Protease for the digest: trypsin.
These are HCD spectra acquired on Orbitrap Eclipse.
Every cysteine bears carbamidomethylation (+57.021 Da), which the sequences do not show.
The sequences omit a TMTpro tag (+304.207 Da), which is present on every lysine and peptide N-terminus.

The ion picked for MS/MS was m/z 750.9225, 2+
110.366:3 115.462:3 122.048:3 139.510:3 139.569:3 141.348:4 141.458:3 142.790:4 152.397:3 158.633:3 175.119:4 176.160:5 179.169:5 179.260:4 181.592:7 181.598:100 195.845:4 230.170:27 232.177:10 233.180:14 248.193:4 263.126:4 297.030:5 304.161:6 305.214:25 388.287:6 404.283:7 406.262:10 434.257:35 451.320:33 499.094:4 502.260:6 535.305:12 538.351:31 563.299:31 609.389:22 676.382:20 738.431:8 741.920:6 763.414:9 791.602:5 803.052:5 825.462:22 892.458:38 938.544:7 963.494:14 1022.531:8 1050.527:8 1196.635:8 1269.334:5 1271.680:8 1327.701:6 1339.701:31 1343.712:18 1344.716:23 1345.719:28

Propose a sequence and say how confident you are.
* EELSEASK (near certain)

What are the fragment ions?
[(305.214, "tag ion"), (406.262, "a1"), (434.257, "b1"), (451.320, "y1"), (535.305, "a2"), (538.351, "y2"), (563.299, "b2"), (609.389, "y3"), (676.382, "b3"), (738.431, "y4"), (741.920, "prec-18^2"), (763.414, "b4"), (825.462, "y5"), (892.458, "b5"), (938.544, "y6"), (963.494, "b6"), (1022.531, "a7"), (1050.527, "b7")]